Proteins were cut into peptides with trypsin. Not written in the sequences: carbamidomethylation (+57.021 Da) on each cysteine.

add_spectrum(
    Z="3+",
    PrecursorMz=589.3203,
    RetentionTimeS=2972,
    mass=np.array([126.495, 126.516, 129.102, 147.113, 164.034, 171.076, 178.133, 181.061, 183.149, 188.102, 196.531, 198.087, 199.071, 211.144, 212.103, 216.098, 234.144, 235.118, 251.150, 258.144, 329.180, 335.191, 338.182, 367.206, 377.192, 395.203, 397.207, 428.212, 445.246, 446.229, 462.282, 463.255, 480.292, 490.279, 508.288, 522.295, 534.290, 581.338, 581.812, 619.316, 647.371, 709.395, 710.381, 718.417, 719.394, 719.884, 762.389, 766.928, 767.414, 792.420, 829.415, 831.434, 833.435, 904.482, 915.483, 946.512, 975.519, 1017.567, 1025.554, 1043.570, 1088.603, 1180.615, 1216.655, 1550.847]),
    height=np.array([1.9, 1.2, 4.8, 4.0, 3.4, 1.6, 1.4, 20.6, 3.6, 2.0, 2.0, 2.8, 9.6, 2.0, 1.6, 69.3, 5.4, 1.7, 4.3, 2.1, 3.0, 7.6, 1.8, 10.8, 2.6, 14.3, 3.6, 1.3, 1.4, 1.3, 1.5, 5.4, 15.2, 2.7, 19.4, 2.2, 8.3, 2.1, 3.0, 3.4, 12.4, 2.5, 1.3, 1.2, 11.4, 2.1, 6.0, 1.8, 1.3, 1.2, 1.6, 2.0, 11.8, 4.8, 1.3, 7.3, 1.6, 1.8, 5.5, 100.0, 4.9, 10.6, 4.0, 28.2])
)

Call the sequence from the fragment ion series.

Precursor (3+) at m/z 589.3203: neutral mass 1764.939 Da.

Reading the y ions from the C-terminus, with water plus a proton (19.018) as the start:
y1 147.113: +128.095 = K
y2 234.144: +87.031 = S
y3 335.191: +101.047 = T
y4 463.255: +128.064 = Q
y5 534.290: +71.035 = A
y6 647.371: +113.081 = L/I
y7 762.389: +115.018 = D
y8 833.435: +71.046 = A
y9 946.512: +113.077 = L/I
y10 1043.570: +97.058 = P
y11 1180.615: +137.045 = H
y ion 1550.847: +370.232 = a stretch that the mass alone does not identify
Spacing between the final y ion and MH+: 215.10 = a gap (could be N + T, or Q + S, in either order)

b ladder, starting at 1.007 for a proton, read from the N-terminus:
b2 216.098: +215.091 = a gap (could be N + T, or Q + S, in either order)
b3 329.180: +113.082 = L/I

Across the two ladders, b 329.180 to the complement of y 1180.615: 257.16 = a gap (could be R + T, in either order)

What the steps support is [gap 215.091]L[gap 257.16]HPLADLAQTSK; they leave the rest open. L is written for L/I.

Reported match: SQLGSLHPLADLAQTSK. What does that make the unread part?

215.091 = SQ (calculated 215.091)
257.16 = GSL (calculated 257.138)
Total: 1764.937 Da calculated, 1764.939 Da from the precursor.

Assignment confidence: near certain
Assigned peaks: 147.113 y1 | 234.144 y2 | 335.191 y3 | 463.255 y4 | 534.290 y5 | 647.371 y6 | 762.389 y7 | 833.435 y8 | 946.512 y9 | 1043.570 y10 | 522.295 y10++ | 1180.615 y11 | 719.394 y14++ | 1550.847 y15 | 216.098 b2 | 329.180 b3 | 129.102 y1-H2O | 445.246 y4-H2O | 446.229 y4-NH3 | 1025.554 y10-H2O | 581.812 y11-H2O++ | 710.381 y14-H2O++ | 766.928 y15-H2O++ | 767.414 y15-NH3++ | 831.434 y16-NH3++ | 198.087 b2-H2O | 199.071 b2-NH3 | 188.102 a2 | 183.149 internal PL-CO | 211.144 internal PL | 235.118 internal HP | 251.150 internal LH | 258.144 internal LGS | 338.182 internal SLH | 395.203 internal GSLH | 397.207 internal PLAD | 428.212 internal DLAQ